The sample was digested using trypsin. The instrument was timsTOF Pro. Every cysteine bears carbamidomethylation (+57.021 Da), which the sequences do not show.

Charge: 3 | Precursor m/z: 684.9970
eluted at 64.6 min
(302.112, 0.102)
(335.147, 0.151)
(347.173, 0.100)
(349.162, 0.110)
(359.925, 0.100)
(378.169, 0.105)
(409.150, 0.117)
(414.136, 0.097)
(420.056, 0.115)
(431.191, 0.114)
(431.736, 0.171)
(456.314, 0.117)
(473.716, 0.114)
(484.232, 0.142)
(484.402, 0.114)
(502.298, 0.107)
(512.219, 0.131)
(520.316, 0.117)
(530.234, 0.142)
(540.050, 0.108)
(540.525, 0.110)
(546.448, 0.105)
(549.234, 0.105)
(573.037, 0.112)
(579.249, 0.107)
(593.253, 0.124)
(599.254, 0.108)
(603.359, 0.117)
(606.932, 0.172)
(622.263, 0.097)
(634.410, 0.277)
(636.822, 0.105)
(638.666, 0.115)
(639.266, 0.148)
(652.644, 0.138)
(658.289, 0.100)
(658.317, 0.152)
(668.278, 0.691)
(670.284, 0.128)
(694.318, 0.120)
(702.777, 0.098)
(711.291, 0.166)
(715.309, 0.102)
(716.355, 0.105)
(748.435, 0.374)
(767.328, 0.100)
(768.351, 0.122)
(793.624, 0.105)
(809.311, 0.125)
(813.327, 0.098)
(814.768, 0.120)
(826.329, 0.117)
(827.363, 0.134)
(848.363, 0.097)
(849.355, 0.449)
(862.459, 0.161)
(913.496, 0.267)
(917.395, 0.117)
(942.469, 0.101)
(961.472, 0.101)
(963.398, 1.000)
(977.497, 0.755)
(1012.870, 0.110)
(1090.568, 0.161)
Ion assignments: 520.316 (y_4), 748.435 (y_6 +DI), 862.459 (y_7 +N), 431.736 (y_7²⁺), 977.497 (y_8 +D), 1090.568 (y_9 +I), 349.162 (b_3 +HPN), 512.219 (b_4 +Y), 599.254 (b_5 +S), 849.355 (b_7 +SY), 963.398 (b_8 +N), 767.328 (b_13²⁺), 456.314 (y_4-CH4SO), 913.496 (y_8-CH4SO), 668.278 (b_6-H2O), 530.234 (b_9-NH3²⁺), 484.232 (a_4)
Ranking:
  HPNYSSYNIDNDIM(+15.99)LIK	99%
Calculated monoisotopic mass: 2051.9622 Da | Error: +3.4 ppm | Bond coverage: 9 of 16 | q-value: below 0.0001 | Neutral mass: 2051.969 Da